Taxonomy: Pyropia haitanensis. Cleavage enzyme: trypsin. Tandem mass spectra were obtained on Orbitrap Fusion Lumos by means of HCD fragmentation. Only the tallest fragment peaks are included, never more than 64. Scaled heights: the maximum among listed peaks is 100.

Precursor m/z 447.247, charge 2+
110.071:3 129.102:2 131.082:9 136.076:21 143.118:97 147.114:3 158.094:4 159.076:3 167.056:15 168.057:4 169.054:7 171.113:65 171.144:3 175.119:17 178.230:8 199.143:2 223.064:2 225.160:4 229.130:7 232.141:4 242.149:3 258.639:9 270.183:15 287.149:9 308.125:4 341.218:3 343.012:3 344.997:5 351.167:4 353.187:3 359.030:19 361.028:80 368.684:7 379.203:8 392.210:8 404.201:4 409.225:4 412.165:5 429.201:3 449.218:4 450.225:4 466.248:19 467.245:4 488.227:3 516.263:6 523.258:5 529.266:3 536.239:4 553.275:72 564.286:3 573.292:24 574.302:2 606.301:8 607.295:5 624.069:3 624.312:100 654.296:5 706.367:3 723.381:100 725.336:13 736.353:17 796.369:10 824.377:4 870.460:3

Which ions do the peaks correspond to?
131.082 = AS-CO internal; 136.076 = imm. Y; 143.118 = a2+; 158.094 = y1-NH3+; 159.076 = AS internal; 171.113 = b2+; 175.119 = y1+; 199.143 = VV internal; 229.130 = y2-NH3+; 270.183 = b3+; 308.125 = SGY internal; 341.218 = b4+; 353.187 = y7-H2O++; 409.225 = y3+; 449.218 = y4-NH3+; 553.275 = y5+; 606.301 = y6-H2O+; 624.312 = y6+; 723.381 = y7+

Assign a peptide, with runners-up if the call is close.
* AVVASGYAR - 0.99
Likely interfering peptide: VAAMM[Oxidation]AGTK [z=2] - 147.114 = y1+; 242.149 = b3+; 523.258 = y5+; 654.296 = y6+; 725.336 = y7+; 796.369 = y8+